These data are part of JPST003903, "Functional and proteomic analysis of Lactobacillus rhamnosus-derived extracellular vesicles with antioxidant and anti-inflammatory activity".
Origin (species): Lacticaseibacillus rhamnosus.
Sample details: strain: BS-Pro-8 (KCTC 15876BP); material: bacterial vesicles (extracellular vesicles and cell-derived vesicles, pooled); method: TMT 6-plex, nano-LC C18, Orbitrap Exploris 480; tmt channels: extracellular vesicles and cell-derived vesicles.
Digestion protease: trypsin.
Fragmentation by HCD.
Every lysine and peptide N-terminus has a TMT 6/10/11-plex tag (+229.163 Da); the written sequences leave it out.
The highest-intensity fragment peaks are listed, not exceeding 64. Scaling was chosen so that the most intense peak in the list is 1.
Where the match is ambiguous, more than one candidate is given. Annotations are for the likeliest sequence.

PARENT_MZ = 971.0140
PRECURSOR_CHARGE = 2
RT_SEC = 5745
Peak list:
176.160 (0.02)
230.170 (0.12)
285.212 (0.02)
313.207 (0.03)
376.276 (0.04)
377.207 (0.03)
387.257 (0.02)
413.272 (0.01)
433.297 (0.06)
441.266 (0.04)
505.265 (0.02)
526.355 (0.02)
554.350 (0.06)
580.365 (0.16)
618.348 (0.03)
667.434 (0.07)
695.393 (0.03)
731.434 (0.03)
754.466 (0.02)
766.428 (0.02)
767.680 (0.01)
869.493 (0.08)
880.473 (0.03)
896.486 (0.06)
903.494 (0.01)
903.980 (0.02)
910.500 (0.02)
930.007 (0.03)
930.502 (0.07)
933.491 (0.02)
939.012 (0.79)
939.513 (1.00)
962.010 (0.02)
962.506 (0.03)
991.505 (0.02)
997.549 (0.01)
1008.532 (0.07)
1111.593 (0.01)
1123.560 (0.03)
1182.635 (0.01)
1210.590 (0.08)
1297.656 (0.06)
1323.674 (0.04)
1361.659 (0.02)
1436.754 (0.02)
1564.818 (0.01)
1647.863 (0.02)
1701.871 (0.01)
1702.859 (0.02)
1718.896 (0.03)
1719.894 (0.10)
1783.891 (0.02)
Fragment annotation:
* 376.276 = y_1 +K
* 433.297 = y_2 +G
* 580.365 = y_3 +F
* 695.393 = y_4 +D
* 766.428 = y_5 +A
* 880.473 = y_6 +N
* 1008.532 = y_7 +Q
* 1123.560 = y_8 +D
* 1210.590 = y_9 +S
* 1323.674 = y_10 +L
* 1436.754 = y_11 +L
* 1564.818 = y_12 +Q
* 377.207 = b_1 +M(ox)
* 505.265 = b_2 +Q
* 618.348 = b_3 +L
* 731.434 = b_4 +L
* 933.491 = b_6 +SD
* 1361.659 = b_10
* 991.505 = y_7-NH3
* 441.266 = b_2-CH4SO
* 554.350 = b_3-CH4SO
* 667.434 = b_4-CH4SO
* 754.466 = b_5-CH4SO
* 869.493 = b_6-CH4SO
* 997.549 = b_7-CH4SO
* 1111.593 = b_8-CH4SO
* 1182.635 = b_9-CH4SO
* 1297.656 = b_10-CH4SO
* 939.012 = parent-CH4SO 2+
* 962.010 = parent-H2O 2+
* 962.506 = parent-NH3 2+
* 230.170 = tag ion
* 939.513 = parent-CH4SO 2+ M+1
Peptide candidates:
  M(ox)QLLSDQNADFGK [99%]
Theoretical neutral mass: 1940.0079 Da
Error: +2.9 ppm
Observed mass: 1940.013 Da
Residues whose order the peaks leave open: none